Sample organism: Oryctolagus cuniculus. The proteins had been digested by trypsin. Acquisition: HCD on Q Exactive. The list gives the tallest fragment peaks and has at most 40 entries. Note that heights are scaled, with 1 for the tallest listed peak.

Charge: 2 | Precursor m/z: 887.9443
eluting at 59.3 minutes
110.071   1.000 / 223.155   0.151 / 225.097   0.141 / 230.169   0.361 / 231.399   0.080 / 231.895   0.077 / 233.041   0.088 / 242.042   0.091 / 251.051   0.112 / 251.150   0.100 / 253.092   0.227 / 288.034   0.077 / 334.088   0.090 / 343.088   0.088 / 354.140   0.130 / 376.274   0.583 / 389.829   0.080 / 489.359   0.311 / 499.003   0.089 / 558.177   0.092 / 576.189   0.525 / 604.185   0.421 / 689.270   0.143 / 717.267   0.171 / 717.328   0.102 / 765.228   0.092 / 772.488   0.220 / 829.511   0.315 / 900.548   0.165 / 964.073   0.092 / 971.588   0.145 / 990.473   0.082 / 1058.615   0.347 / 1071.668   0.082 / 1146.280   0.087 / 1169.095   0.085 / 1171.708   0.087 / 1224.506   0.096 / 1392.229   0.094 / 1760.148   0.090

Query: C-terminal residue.
Lysine, symbol K.

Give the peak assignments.
- 110.07: imm(H)
- 376.27: y1
- 576.19: a5
- 604.19: b5
- 230.17: whole tag
- 1058.62: y8
- 829.51: y5
- 489.36: y2
- 253.09: internal-DH
- 772.49: y4
- 717.27: b6
- 900.55: y6
- 223.16: internal-HI-CO
- 971.59: y7
- 689.27: a6
- 225.10: internal-DH-CO
- 354.14: internal-TDH
- 251.05: b2
- 251.15: internal-HI
- 334.09: b3-H2O
- 233.04: b2-H2O
- 1171.71: y9

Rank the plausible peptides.
C[Methylthio]TTDHISAAGPWLK[TMT6plex]
Conf.: very strong
Other possibilities: n/a

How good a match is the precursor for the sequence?
Calculated m/z: 887.9445; error: -0.3 ppm.

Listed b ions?
b2, b5 and b6.

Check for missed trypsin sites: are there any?
Zero missed sites.

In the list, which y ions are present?
y1, y2, y4, y5, y6, y7, y8 and y9.